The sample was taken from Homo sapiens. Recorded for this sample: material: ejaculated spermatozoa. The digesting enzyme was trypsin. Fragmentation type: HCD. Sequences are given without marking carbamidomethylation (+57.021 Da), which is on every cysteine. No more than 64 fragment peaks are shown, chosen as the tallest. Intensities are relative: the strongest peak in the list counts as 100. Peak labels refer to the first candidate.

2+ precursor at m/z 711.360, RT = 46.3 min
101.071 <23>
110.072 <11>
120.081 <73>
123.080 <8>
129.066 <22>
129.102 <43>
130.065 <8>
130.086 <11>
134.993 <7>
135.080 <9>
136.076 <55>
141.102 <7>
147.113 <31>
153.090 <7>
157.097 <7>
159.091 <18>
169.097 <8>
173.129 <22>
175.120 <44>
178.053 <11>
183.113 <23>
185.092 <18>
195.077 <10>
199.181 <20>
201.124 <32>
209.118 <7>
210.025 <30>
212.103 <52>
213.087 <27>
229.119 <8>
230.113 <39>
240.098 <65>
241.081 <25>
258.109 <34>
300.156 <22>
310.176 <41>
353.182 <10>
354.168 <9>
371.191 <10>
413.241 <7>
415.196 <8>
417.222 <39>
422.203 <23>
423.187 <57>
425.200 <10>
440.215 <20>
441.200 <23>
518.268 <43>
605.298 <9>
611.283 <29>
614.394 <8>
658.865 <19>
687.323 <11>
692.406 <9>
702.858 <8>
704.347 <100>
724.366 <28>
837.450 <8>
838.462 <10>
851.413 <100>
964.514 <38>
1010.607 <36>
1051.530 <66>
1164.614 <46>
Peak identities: 175.120 -> y1; 417.222 -> y4; 518.268 -> y5; 704.347 -> y6; 851.413 -> y7; 964.514 -> y8; 1051.530 -> y9; 1164.614 -> y10; 258.109 -> b2; 371.191 -> b3; 687.323 -> y6-NH3; 240.098 -> b2-H2O; 241.081 -> b2-NH3; 353.182 -> b3-H2O; 354.168 -> b3-NH3; 440.215 -> b4-H2O; 441.200 -> b4-NH3; 101.071 -> a1; 230.113 -> a2; 702.858 -> prec-NH3++; 173.129 -> internal-LS-CO; 183.113 -> internal-LS-H2O; 201.124 -> internal-LS; 120.081 -> immonium F; 159.091 -> immonium W
Candidate sequences:
  QELSLFWTGQGR - firm
Elemental formula: C64H96N18O19 | Share of listed intensity explained: 55% | Bonds covered: 8 of 11 | Source protein: Signal peptide peptidase-like 2C (SPPL2C, Q8IUH8)